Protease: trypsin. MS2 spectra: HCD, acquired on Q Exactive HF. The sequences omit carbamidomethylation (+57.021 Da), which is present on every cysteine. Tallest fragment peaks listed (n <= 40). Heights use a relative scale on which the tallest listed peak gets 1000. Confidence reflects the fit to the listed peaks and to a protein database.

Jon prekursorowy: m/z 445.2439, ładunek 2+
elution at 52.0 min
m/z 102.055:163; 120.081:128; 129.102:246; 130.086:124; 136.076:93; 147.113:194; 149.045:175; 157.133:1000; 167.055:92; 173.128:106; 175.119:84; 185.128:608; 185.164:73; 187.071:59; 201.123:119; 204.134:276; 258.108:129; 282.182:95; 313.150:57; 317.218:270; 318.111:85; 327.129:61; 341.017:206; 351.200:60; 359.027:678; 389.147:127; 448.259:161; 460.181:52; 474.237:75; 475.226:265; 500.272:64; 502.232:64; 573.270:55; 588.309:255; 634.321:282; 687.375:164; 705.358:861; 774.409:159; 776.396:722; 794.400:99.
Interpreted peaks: 147.113 y1, 204.134 y2, 317.218 y3, 448.259 y4, 634.321 y6, 705.358 y7, 776.396 y8, 185.128 b2, 573.270 b6, 129.102 y1-H2O, 130.086 y1-NH3, 157.133 a2, 187.071 int GE, 258.108 int AGE, 318.111 int GEM, 389.147 int AGEM, 102.055 immonium E
Putative IDs:
  IAAGEMLGK (confidence 99%)
PTMs: none
Theoretical neutral mass: 888.4739 Da
Precursor error: -0.7 ppm
Matched intensity: 62%
Backbone bonds with an ion: 7 of 8
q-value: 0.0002
Measured neutral mass: 888.473 Da
Residues the ladder does not order: G4-E5